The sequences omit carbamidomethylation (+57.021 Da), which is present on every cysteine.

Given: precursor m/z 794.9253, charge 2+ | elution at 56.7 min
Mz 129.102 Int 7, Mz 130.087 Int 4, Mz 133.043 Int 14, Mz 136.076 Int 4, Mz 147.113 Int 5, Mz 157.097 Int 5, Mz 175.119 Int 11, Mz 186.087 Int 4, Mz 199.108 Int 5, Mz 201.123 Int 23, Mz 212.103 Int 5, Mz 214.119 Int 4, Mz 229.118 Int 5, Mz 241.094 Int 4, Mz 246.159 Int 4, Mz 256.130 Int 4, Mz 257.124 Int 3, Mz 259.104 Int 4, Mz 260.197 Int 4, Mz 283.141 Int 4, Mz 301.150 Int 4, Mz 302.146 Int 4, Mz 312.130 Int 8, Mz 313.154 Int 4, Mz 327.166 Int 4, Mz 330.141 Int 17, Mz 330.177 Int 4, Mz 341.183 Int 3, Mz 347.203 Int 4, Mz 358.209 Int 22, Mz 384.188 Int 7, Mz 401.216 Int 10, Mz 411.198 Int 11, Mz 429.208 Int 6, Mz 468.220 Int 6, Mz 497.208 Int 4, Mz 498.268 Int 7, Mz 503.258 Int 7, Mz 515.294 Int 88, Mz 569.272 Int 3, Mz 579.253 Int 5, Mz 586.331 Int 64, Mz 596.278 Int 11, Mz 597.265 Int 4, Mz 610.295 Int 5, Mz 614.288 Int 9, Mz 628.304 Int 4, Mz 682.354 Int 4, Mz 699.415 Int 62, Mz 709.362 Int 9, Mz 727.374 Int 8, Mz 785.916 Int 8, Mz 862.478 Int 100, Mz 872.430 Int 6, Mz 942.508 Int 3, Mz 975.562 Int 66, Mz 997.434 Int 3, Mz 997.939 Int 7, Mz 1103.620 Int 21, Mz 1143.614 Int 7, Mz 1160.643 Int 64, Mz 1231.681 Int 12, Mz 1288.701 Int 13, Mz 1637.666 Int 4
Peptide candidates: {"VGGSGAGQLYLAPATAR": "99%"}
Mass error: -0.5 ppm
Observed mass: 1587.836 Da
Order taken from the database: V1-G2, P13-A14
Peak identities: [(129.102, "a2"), (136.076, "immonium Y"), (157.097, "b2"), (175.119, "y1"), (186.087, "internal-GQ"), (214.119, "b3"), (246.159, "y2"), (257.124, "internal-AGQ"), (259.104, "internal-GGSG"), (283.141, "b4-H2O"), (301.150, "b4"), (330.177, "y3-NH3"), (341.183, "internal-APAT"), (347.203, "y3"), (401.216, "y4-NH3"), (411.198, "b6-H2O"), (429.208, "b6"), (468.220, "b7-H2O"), (498.268, "y5-NH3"), (515.294, "y5"), (586.331, "y6"), (596.278, "b8-H2O"), (597.265, "b8-NH3"), (614.288, "b8"), (699.415, "y7"), (709.362, "b9-H2O"), (727.374, "b9"), (785.916, "precursor-H2O²⁺"), (862.478, "y8"), (872.430, "b10-H2O"), (975.562, "y9"), (1103.620, "y10"), (1143.614, "y11-NH3"), (1160.643, "y11"), (1231.681, "y12"), (1288.701, "y13")]

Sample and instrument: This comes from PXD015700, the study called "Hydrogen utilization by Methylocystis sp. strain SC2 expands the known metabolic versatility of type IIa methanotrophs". Species sampled: Methylocystis hydrogenophila. Conditions of this sample: strain: SC2; material: cells. Protein cleavage by trypsin. The data come from Q Exactive.